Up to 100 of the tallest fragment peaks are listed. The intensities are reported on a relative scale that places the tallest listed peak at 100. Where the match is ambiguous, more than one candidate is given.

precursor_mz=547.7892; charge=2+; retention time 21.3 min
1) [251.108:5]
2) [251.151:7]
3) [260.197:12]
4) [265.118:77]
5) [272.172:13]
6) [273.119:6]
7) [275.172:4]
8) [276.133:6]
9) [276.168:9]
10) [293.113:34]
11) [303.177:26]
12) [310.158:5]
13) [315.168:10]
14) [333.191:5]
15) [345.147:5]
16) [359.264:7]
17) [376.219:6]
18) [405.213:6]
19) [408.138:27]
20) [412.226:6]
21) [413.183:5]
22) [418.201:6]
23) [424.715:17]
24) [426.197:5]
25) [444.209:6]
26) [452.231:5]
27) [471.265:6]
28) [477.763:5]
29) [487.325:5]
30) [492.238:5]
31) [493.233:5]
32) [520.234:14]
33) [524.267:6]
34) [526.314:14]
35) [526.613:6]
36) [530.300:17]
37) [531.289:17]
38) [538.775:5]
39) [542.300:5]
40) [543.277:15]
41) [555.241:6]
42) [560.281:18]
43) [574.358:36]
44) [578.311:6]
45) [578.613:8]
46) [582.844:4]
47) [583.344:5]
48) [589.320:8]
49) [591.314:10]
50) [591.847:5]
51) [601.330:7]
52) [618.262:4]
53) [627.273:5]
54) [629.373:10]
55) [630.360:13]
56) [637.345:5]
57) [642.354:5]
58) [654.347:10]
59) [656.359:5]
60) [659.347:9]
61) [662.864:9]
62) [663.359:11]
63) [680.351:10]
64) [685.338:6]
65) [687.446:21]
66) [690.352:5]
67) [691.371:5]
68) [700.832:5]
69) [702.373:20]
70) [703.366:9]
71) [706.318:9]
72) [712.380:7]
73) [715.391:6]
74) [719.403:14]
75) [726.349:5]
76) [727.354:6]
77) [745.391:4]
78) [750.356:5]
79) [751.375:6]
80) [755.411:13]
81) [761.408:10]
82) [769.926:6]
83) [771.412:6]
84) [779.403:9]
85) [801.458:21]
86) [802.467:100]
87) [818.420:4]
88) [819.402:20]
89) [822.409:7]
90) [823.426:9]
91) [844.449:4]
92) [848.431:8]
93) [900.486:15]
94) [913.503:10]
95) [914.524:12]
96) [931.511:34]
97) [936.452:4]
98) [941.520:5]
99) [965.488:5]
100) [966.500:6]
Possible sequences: {"YEDISQVLK": 0.99}
Modifications: none
Theoretical neutral mass: 1093.5655 Da
Precursor error: -1.5 ppm
Intensity explained: 35%
Bonds covered: 7 of 8
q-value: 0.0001
Observed mass: 1093.564 Da
Order taken from the database: L8-K9
Annotated peaks:
- y2, 260.197
- a2, 265.118
- b2, 293.113
- internal SQV, 315.168
- y3, 359.264
- b3, 408.138
- internal DISQ, 444.209
- y4, 487.325
- y5, 574.358
- y6, 687.446
- y7, 802.467
- y8-H2O, 913.503
- y8, 931.511

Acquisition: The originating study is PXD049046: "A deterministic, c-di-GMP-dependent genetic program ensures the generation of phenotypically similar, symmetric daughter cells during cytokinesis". Sample origin: Myxococcus xanthus. Experimental condition: material: cells; treatment: biotin 100 µM and cephalexin 35 µg/ml; time: 4 h; medium: 1% CTT liquid medium; extract: streptavidin enrichment of biotinylated proteins, on-bead tryptic digest. Protein digestion was performed with trypsin. How were the spectra acquired? On Orbitrap Exploris 480, using HCD.